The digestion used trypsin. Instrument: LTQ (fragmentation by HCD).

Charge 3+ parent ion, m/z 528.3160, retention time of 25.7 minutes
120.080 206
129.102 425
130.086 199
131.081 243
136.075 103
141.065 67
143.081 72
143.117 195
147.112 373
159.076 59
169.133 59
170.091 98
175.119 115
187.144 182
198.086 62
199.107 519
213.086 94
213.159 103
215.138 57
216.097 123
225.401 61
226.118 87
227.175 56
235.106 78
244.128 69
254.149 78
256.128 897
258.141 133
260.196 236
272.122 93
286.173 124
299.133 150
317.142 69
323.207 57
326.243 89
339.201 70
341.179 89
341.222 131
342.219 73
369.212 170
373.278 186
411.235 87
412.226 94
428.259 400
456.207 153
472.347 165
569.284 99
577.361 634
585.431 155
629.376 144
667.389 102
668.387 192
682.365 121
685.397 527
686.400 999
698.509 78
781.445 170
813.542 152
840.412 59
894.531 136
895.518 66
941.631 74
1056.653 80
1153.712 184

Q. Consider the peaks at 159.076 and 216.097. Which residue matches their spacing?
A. The match is glycine (G): gap 57.021, residue mass 57.021.

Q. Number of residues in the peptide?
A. It contains 14 residues.

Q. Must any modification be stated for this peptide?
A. Reportable modification: yes; carbamidomethylation on the N-terminus.

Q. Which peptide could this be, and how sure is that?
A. [Carbamidomethyl]-TGTIPDKDILVLIK, very likely, 85%

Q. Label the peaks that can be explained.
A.
* 147.112 = y1
* 260.196 = y2
* 373.278 = y3
* 187.144 = y3^2
* 472.347 = y4
* 585.431 = y5
* 698.509 = y6
* 813.542 = y7
* 941.631 = y8
* 1056.653 = y9
* 1153.712 = y10
* 577.361 = y10^2
* 159.076 = b1
* 216.097 = b2
* 317.142 = b3
* 129.102 = y1-H2O
* 130.086 = y1-NH3
* 198.086 = b2-H2O
* 299.133 = b3-H2O
* 131.081 = a1
* 326.243 = int(ILV)
* 341.179 = int(PDK)
* 369.212 = int(GTIP)
* 456.207 = int(PDKD)

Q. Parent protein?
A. S-adenosylmethionine synthase 3 (METK3, Q9SJL8), residues 325 to 338.

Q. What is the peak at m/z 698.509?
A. The ion y6 gives the peak at m/z 698.509; it corresponds to the last 6 residues (ILVLIK), charge 1+.

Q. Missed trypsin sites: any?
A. 1, after K7.